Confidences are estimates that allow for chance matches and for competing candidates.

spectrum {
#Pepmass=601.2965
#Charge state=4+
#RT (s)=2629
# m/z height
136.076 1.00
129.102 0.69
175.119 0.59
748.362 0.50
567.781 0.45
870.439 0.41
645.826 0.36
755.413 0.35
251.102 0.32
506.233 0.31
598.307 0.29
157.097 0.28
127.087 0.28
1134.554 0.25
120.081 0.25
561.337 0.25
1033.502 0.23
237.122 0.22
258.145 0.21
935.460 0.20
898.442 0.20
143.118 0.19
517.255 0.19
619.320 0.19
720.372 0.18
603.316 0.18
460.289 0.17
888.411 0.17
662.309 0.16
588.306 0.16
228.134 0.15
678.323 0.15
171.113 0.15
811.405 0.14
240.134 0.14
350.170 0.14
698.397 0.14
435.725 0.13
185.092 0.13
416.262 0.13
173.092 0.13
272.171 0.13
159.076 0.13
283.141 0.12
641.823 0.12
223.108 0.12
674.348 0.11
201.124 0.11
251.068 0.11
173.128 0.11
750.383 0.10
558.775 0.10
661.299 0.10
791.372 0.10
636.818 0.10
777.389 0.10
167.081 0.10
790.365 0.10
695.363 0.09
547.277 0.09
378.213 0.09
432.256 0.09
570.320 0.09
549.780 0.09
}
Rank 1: YRADLEPSTSSPSLSHEEVAAR [0.99]
Chemical formula: C101H160N30O38
Calculated mass: 2401.1510 Da
Precursor error: +2.5 ppm
Precursor neutral mass: 2401.157 Da
Residues whose order the peaks leave open: Y1-D4, P7-T9, S13-L14, V19-A21
Ion assignments: 136.076 -> imm Y, 175.119 -> y1, 416.262 -> y4, 506.233 -> b4, 517.255 -> b9++, 549.780 -> y10++, 598.307 -> y11++, 619.320 -> b5, 641.823 -> y12++, 674.348 -> y6, 720.372 -> a6, 748.362 -> b6, 811.405 -> y7, 898.442 -> y8, 1033.502 -> b9

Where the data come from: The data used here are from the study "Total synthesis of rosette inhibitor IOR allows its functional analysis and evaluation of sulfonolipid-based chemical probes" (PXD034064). The proteins had been digested by trypsin.